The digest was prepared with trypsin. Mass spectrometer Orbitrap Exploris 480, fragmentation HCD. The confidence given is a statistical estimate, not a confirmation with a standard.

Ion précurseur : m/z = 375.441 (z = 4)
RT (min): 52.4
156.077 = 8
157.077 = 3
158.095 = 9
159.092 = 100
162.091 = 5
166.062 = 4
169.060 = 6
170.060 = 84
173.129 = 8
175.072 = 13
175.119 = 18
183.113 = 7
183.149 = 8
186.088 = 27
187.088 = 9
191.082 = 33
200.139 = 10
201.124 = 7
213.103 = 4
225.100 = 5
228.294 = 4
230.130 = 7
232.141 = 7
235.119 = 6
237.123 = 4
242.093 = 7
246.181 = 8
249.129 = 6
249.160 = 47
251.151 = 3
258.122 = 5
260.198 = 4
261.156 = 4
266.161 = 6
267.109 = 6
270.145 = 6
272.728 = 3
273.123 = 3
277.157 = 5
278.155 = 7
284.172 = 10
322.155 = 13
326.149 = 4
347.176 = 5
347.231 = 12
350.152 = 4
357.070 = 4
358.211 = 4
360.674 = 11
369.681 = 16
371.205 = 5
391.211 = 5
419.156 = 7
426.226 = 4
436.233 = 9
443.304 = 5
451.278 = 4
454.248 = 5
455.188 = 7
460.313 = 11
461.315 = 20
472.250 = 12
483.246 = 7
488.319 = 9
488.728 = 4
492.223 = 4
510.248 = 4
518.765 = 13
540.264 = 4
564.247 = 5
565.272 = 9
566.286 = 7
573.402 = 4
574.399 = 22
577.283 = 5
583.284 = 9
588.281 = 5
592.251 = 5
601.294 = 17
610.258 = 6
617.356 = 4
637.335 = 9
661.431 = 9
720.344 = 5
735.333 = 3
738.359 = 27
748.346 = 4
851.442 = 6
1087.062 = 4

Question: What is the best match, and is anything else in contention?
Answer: LYWANIHETSHK
Certainty: 99%

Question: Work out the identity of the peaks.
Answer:
imm(W): 159.092
a2: 249.160
y6: 738.359
y5: 601.294
y6++: 369.681
y9++: 518.765
y4: 472.250
y6-H2O++: 360.674
y2: 284.172
y5-H2O: 583.284
internal ANIH: 436.233
internal HETS: 455.188
y8++: 483.246
y2-H2O: 266.161
y7: 851.442
b2: 277.157
y6-H2O: 720.344
y3: 371.205
y4-H2O: 454.248
y9-NH3++: 510.248
internal TSH: 326.149
y7++: 426.226

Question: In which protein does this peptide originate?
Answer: EGF-like domain-containing protein (692651, A0A8R2R6E2), residues 842 to 853; number of other genes with the same peptide: 1.